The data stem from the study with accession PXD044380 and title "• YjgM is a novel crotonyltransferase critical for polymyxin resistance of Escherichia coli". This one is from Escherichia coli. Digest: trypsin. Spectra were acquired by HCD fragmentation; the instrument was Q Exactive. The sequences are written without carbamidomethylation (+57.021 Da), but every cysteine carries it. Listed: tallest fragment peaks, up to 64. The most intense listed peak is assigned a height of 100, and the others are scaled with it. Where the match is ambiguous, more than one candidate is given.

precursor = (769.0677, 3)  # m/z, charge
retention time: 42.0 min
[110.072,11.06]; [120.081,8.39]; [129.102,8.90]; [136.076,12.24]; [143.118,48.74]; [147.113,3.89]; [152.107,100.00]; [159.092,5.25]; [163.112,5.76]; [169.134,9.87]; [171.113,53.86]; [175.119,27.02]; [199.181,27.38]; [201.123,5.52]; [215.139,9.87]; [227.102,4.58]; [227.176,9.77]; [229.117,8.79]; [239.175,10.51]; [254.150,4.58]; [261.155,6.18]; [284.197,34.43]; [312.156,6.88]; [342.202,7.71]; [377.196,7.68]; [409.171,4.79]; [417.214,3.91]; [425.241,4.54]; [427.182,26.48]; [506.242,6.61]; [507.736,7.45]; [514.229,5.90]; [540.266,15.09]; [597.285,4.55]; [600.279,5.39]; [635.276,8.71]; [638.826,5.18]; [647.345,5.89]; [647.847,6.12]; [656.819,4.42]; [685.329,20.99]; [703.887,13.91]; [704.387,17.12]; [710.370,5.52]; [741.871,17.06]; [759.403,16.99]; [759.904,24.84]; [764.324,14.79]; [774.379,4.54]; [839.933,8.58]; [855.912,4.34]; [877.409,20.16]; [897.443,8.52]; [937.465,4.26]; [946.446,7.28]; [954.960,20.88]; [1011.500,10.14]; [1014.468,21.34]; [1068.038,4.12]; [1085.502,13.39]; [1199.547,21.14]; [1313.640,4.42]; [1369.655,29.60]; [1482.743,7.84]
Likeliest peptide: AVIIDDK[Crotonyl]LGLNAHLEEEMAR, probability 99%
Modified residues: crotonylation on K7
Precursor mass error: +1.3 ppm
Cleavages seen: 17 of 19
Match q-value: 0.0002
Source protein: Nitrite reductase (NADH) large subunit (nirB, P08201)
Protein positions: 766-785
Taxon: Escherichia coli
Measured neutral mass: 2304.181 Da
Order taken from the database: A1-V2, M18-A19
Explained peaks:
[110.072,11.06] "Imm-H"; [120.081,8.39] "n/a"; [129.102,8.90] "n/a"; [136.076,12.24] "n/a"; [143.118,48.74] "a2"; [147.113,3.89] "n/a"; [152.107,100.00] "n/a"; [159.092,5.25] "n/a"; [163.112,5.76] "n/a"; [169.134,9.87] "n/a"; [171.113,53.86] "b2"; [175.119,27.02] "y1"; [199.181,27.38] "internal-II-CO"; [201.123,5.52] "internal-ID-CO"; [215.139,9.87] "n/a"; [227.102,4.58] "n/a"; [227.176,9.77] "internal-II"; [229.117,8.79] "internal-ID"; [239.175,10.51] "n/a"; [254.150,4.58] "n/a"; [261.155,6.18] "n/a"; [284.197,34.43] "b3"; [312.156,6.88] "internal-DK[Crotonyl]"; [342.202,7.71] "internal-IID"; [377.196,7.68] "y3"; [409.171,4.79] "n/a"; [417.214,3.91] "n/a"; [425.241,4.54] "internal-DK[Crotonyl]L"; [427.182,26.48] "internal-DDK[Crotonyl]"; [506.242,6.61] "y4"; [507.736,7.45] "y8^2"; [514.229,5.90] "n/a"; [540.266,15.09] "internal-IDDK[Crotonyl]"; [597.285,4.55] "n/a"; [600.279,5.39] "y10^2"; [635.276,8.71] "y5"; [638.826,5.18] "n/a"; [647.345,5.89] "n/a"; [647.847,6.12] "n/a"; [656.819,4.42] "y11^2"; [685.329,20.99] "y12^2"; [703.887,13.91] "n/a"; [704.387,17.12] "n/a"; [710.370,5.52] "n/a"; [741.871,17.06] "y13^2"; [759.403,16.99] "n/a"; [759.904,24.84] "n/a"; [764.324,14.79] "y6"; [774.379,4.54] "n/a"; [839.933,8.58] "y14^2"; [855.912,4.34] "n/a"; [877.409,20.16] "y7"; [897.443,8.52] "y15^2"; [937.465,4.26] "n/a"; [946.446,7.28] "y16-NH3^2"; [954.960,20.88] "y16^2"; [1011.500,10.14] "y17^2"; [1014.468,21.34] "y8"; [1068.038,4.12] "y18^2"; [1085.502,13.39] "y9"; [1199.547,21.14] "y10"; [1313.640,4.42] "n/a"; [1369.655,29.60] "y12"; [1482.743,7.84] "y13"